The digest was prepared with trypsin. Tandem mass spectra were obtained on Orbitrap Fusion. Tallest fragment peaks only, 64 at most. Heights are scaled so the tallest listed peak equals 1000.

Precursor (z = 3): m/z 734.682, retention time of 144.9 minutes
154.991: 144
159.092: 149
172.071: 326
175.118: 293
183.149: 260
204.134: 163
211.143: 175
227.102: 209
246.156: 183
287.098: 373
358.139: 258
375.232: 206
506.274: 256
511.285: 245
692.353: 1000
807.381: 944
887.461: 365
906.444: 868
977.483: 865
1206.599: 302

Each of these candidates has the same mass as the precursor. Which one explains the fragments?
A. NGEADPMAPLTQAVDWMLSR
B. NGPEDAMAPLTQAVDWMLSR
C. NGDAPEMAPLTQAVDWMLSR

C, i.e. NGDAPEMAPLTQAVDWMLSR.

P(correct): 99%
Explained peaks: immonium W 159.092 | b2 172.071 | y1 175.118 | internal PL-CO 183.149 | internal PL 211.143 | internal PE 227.102 | b3 287.098 | b4 358.139 | y3 375.232 | y4 506.274 | internal PLTQA 511.285 | y5 692.353 | y6 807.381 | y7 906.444 | y8 977.483 | y10 1206.599